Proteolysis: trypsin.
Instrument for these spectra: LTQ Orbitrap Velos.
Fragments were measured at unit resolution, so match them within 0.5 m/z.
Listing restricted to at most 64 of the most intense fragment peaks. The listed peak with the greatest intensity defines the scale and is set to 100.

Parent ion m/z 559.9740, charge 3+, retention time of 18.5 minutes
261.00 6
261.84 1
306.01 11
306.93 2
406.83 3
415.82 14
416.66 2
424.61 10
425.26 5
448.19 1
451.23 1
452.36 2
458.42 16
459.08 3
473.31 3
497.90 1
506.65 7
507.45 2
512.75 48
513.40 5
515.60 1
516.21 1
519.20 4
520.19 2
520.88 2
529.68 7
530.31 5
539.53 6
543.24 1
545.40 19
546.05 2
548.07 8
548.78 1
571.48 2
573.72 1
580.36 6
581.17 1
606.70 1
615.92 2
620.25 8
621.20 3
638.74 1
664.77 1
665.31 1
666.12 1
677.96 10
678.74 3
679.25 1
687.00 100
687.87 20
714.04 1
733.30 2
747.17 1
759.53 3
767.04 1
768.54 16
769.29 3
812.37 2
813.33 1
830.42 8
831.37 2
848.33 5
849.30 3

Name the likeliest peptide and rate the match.
AAYPESKTPLTATLSK
Estimated probability: 0.99

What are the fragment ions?
y13^2: 687.00
y14^3: 512.75
y13^3: 458.42
y14^2: 768.54
y8^2 or b8-H2O^2: 415.82
b3: 306.01
b8^2: 424.61
y13-H2O^2: 677.96
y6: 620.25
y8: 830.42
b10^2: 529.68
b11^2: 580.36
b8: 848.33
y5: 519.20
b8 isotope: 849.30
b9^2: 473.31
y6 isotope: 621.20
y8 isotope: 831.37
b12^2: 615.92
y5 isotope: 520.19